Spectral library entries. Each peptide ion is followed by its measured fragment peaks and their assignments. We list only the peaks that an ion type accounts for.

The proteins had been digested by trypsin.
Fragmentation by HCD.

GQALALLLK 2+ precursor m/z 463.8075
101.071 29 imm. Q
129.102 187 y1-H2O
130.086 125 y1-NH3
147.113 331 y1
157.134 135 internal AL-CO
158.093 62 a2
169.061 684 b2-NH3
185.129 241 internal AL
186.088 999 b2
199.181 75 internal LL-CO
227.176 82 internal LL
239.114 13 b3-H2O
240.098 104 b3-NH3
242.187 43 y2-H2O
243.171 12 y2-NH3
256.166 372 internal ALA
257.125 289 b3
260.197 343 y2
298.213 491 internal LAL
313.188 11 internal QAL
335.747 13 y6²⁺
340.259 26 internal LLL
369.250 429 internal ALAL
373.282 278 y3
411.297 187 internal LALL
486.365 218 y4
557.403 479 y5
670.487 342 y6
741.524 644 y7
852.556 68 y8-NH3
Reliability: 0.99

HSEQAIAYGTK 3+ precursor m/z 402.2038
101.071 89 imm. Q
101.107 28 imm. K
102.055 89 imm. E
110.071 999 imm. H
129.102 344 y1-H2O
130.086 215 y1-NH3
136.076 695 imm. Y
141.066 28 internal GT-H2O
147.113 318 y1
159.077 56 internal GT
197.103 29 a2
207.088 37 b2-H2O
207.113 147 internal AY-CO
217.083 38 internal SE
221.093 30 internal YG
225.098 284 b2
230.149 37 y2-H2O
235.108 74 internal AY
241.604 73 b4²⁺
248.161 150 y2
258.108 35 internal EQ
270.145 31 y5²⁺
287.171 54 y3-H2O
292.129 43 internal AYG
305.182 355 y3
326.146 62 a3
336.131 29 b3-H2O
354.140 97 b3
393.178 30 internal AYGT
450.235 37 y4-H2O
454.206 48 a4
464.188 45 b4-H2O
468.245 261 y4
482.200 341 b4
482.240 29 y9-NH3²⁺
521.271 40 y5-H2O
525.243 134 a5
535.228 80 b5-H2O
536.213 82 b5-NH3
539.283 549 y5
553.237 436 b5
652.367 96 y6
Reliability: 0.99

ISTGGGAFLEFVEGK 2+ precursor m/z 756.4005
102.055 331 imm. E
120.081 999 imm. F
129.102 512 y1-H2O
130.086 226 y1-NH3
147.113 379 y1
173.129 642 a2
183.113 308 b2-H2O
186.087 157 internal GGA
198.088 150 internal TGG-H2O
201.124 661 b2
204.135 579 y2
216.098 229 internal TGG
243.109 131 internal GGGA
273.120 116 internal TGGG
284.161 295 b3-H2O
315.167 395 y3-H2O
333.177 484 y3
390.203 213 internal FLE
432.247 365 y4
579.313 532 y5
647.326 239 y13-H2O²⁺
708.358 626 y6
821.440 717 y7
968.508 760 y8
1039.547 332 y9
1096.572 375 y10
1153.590 427 y11
1210.610 604 y12
1311.655 372 y13
1398.688 357 y14
Reliability: 0.90